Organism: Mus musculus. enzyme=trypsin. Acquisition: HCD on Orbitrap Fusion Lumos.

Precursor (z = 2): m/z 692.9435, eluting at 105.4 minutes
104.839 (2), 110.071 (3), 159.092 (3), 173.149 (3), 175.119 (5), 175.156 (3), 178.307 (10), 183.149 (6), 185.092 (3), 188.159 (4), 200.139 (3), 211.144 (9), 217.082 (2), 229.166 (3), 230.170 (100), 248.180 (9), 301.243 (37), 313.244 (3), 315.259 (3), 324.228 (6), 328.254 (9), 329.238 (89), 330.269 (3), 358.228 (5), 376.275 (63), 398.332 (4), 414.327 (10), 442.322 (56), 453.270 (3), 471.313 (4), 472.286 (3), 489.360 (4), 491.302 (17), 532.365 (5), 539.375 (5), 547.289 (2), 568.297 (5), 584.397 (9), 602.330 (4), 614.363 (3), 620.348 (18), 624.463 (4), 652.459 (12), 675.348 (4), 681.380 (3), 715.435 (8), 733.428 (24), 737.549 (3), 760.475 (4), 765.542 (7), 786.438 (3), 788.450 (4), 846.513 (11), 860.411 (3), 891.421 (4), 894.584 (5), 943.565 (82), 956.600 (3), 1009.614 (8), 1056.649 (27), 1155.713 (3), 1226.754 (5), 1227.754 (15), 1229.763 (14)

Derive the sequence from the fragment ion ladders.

The precursor at m/z 692.9435, charge 2+, has a neutral mass of 1383.872 Da.

y series, C-terminal residue first, counted from water plus a proton (19.018):
y1 376.275: +357.257 = K(+229.16)
y2 491.302: +115.027 = D
y3 620.348: +129.046 = E
y4 733.428: +113.080 = L/I
y5 846.513: +113.085 = L/I
y6 943.565: +97.052 = P
y7 1056.649: +113.084 = L/I
From: last y ion; to: whole peptide (MH+); difference: 328.23 = V with the terminal +229.16

b series from the N-terminal end, starting value H+ (1.007):
b1 329.238: +328.231 = V with the terminal +229.16
b2 442.322: +113.084 = L/I
b3 539.375: +97.053 = P
b4 652.459: +113.084 = L/I
b5 765.542: +113.083 = L/I
b6 894.584: +129.042 = E
b7 1009.614: +115.030 = D
Last b ion to MH+ minus water: 357.26 = K(+229.16)

The peptide matched here is [TMT6plex]-VLPLLEDK[TMT6plex]; its mass is calculated as 1383.874 Da. Note that the steps do not separate L from I.

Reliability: 98%
Fragment ions: 376.275 = y1 +K[TMT6plex] | 491.302 = y2 +D | 620.348 = y3 +E | 733.428 = y4 +L | 846.513 = y5 +L | 943.565 = y6 +P | 472.286 = y6++ | 1056.649 = y7 +L | 329.238 = b1 +[TMT6plex]-V | 442.322 = b2 +L | 539.375 = b3 +P | 652.459 = b4 +L | 765.542 = b5 +L | 894.584 = b6 +E | 1009.614 = b7 +D | 602.330 = y3-H2O | 301.243 = a1 | 414.327 = a2 | 624.463 = a4 | 737.549 = a5 | 183.149 = internal LP-CO | 211.144 = internal LP | 324.228 = internal LPL | 453.270 = internal PLLE | 568.297 = internal PLLED | 230.170 = whole tag